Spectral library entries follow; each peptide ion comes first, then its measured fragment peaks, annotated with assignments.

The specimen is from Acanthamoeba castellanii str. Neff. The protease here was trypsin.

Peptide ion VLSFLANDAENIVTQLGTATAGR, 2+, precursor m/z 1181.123
102.055	6	imm. E
115.577	5	?
210.025	44	?
213.159	10	b(2)
232.141	10	y(2)
238.693	6	?
257.960	7	?
282.180	8	b(3)-H2O
303.180	10	y(3)
330.182	12	int LSF-H2O
348.190	10	int LSF
404.226	10	y(4)
452.660	8	?
475.264	10	y(5)
610.377	8	?
633.330	65	y(7)
746.409	50	y(8)
874.470	17	y(9)
975.517	100	y(10)
1074.586	73	y(11)
1110.867	12	?
1155.810	13	?
1187.664	13	y(12)
1301.690	33	?
1309.578	12	?
1434.996	13	?
1440.521	11	?
1461.904	11	?
1501.776	30	y(15)
1616.785	39	?
1706.524	13	?
1730.860	16	y(17)
1731.833	20	?
1801.878	21	y(18)
1802.854	45	?
Match confidence: almost certain

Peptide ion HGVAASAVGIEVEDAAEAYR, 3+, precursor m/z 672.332
102.056	2	imm. E
110.072	2	imm. H
120.081	3	?
129.102	7	?
130.086	4	?
136.076	3	imm. Y
143.118	2	?
147.113	9	?
171.113	2	?
175.119	3	y(1)
178.053	2	?
199.180	3	?
201.123	2	?
210.025	13	?
227.175	2	?
229.119	2	?
241.999	1	?
262.140	10	?
300.155	2	int GIE
317.176	2	?
338.182	2	y(2)
375.224	6	?
379.712	3	?
409.220	4	y(3)
435.226	1	?
448.255	2	?
474.294	1	?
487.251	1	?
505.253	1	b(6)-H2O
538.260	4	y(4)
571.843	5	?
576.289	3	b(7)-H2O
594.300	8	b(7)
609.299	6	y(5)
611.320	2	?
680.337	7	y(6)
682.353	5	?
693.368	8	b(8)
732.377	2	b(9)-H2O
750.389	23	b(9)
758.413	2	?
795.363	10	y(7)
841.446	3	?
845.449	3	?
863.474	8	b(10)
868.435	4	?
869.437	11	?
924.404	14	y(8)
967.506	3	?
968.505	17	?
972.486	2	?
992.516	11	b(11)
1023.475	8	y(9)
1081.594	8	?
1090.574	1	?
1134.504	2	y(10)-H2O
1152.517	7	y(10)
1196.621	7	?
1298.746	3	?
1322.615	2	y(12)
1324.713	6	?
1342.723	100	?
2065.050	2	?
2347.226	3	?
Match confidence: almost certain

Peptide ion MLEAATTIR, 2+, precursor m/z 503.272
101.071	6	?
102.055	6	imm. E
104.053	22	imm. M
110.072	25	?
120.081	27	?
123.989	3	?
127.087	4	?
129.102	26	?
130.086	9	?
132.081	6	?
136.076	8	?
143.118	6	?
147.113	14	?
155.081	5	?
160.042	4	?
169.134	6	?
171.112	6	?
173.129	4	?
175.119	24	y(1)
177.102	13	?
178.053	7	?
187.144	11	int TI-CO
197.128	6	int TI-H2O
199.180	3	?
201.123	10	?
205.097	5	?
210.025	44	?
215.138	8	int TI
216.113	5	?
217.137	73	a(2)
233.164	4	?
241.658	9	?
243.134	6	int LE
244.164	7	?
245.132	17	b(2)
246.181	4	?
261.159	4	?
299.061	5	?
317.176	10	?
343.223	18	?
374.175	6	b(3)
375.197	4	?
383.237	4	?
389.250	5	y(3)
450.702	5	?
459.224	4	?
472.287	12	y(4)-H2O
482.309	17	?
490.299	9	y(4)
507.244	4	?
561.334	19	y(5)
571.352	4	?
588.308	6	?
632.371	46	y(6)
632.793	5	?
672.406	9	?
689.356	12	?
743.405	10	y(7)-H2O
761.414	100	y(7)
802.438	6	?
874.500	24	y(8)
900.399	4	?
1077.489	5	?
1263.574	30	?
Match confidence: almost certain

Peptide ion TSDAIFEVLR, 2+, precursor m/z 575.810
102.056	11	imm. E
104.054	14	?
110.072	12	?
116.071	6	?
120.081	57	imm. F
129.066	30	?
129.103	26	?
130.087	8	?
136.076	11	?
147.113	14	?
159.092	28	?
167.082	12	?
171.077	9	b(2)-H2O
173.129	12	?
175.119	29	y(1)
183.150	9	?
185.093	7	?
189.088	15	b(2)
201.124	11	?
210.026	20	?
211.145	6	?
216.098	9	?
233.096	6	?
233.165	8	?
244.166	27	?
258.146	6	?
261.123	15	?
263.140	6	?
272.070	8	?
274.104	8	int SDA
286.104	13	b(3)-H2O
286.141	6	?
288.203	6	y(2)
304.114	23	b(3)
321.177	23	?
374.207	7	?
375.151	19	b(4)
387.272	6	y(3)
467.241	6	?
487.142	10	?
516.316	14	y(4)
522.313	8	?
548.010	7	?
550.337	12	?
590.827	7	?
593.325	6	?
617.367	12	?
661.382	6	?
663.384	100	y(5)
665.362	19	?
717.433	6	?
718.899	6	?
732.892	7	?
776.467	49	y(6)
793.459	20	?
847.504	31	y(7)
867.306	6	?
906.534	11	?
962.532	65	y(8)
1003.596	77	?
1049.557	11	y(9)
1313.697	7	?
1365.704	29	?
1565.818	22	?
Match confidence: almost certain

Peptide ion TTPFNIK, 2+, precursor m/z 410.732
110.072	9	?
112.076	7	?
120.081	8	imm. F
129.103	15	y(1)-H2O
130.086	37	y(1)-NH3
130.123	3	?
133.043	2	?
136.076	5	?
143.118	3	?
147.113	10	y(1)
157.097	14	?
159.077	4	?
159.092	10	?
160.043	2	?
165.128	2	?
170.060	8	?
175.108	31	a(2)
175.119	5	?
178.053	4	?
182.154	7	?
187.087	2	?
200.139	3	?
203.103	16	b(2)
210.025	6	?
217.133	3	int PF-CO
227.103	3	?
234.127	5	?
244.112	2	?
245.129	6	int PF
259.123	5	?
260.197	3	y(2)
262.140	9	?
263.154	3	?
289.134	10	?
306.160	8	?
317.129	3	?
338.183	3	?
342.130	4	?
357.216	2	y(3)-NH3
359.171	32	int PFN
373.173	4	?
374.240	11	y(3)
386.214	2	?
391.184	2	?
400.231	3	?
436.230	2	?
444.260	11	?
451.265	2	?
472.255	8	int PFNI
488.235	18	?
501.246	3	?
514.264	4	?
521.308	16	y(4)
523.274	2	?
550.296	2	?
551.257	4	?
601.341	2	?
607.327	2	?
617.295	2	?
618.361	100	y(5)
635.304	6	?
721.370	3	?
722.356	2	?
758.420	16	?
Match confidence: almost certain

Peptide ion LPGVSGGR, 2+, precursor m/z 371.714
127.087	1	int PG-CO
129.103	1	?
155.082	8	int PG
183.149	5	a(2)
211.144	2	b(2)
226.155	2	?
254.150	3	int PGV
268.165	1	b(3)
285.010	1	?
289.162	3	y(3)
339.239	1	?
355.069	1	?
359.168	1	y(4)-NH3
376.194	17	y(4)
475.262	10	y(5)
515.258	1	y(6)-NH3
532.284	49	y(6)
611.329	1	y(7)-H2O
629.337	100	y(7)
688.461	1	?
742.420	3	precursor
Match confidence: almost certain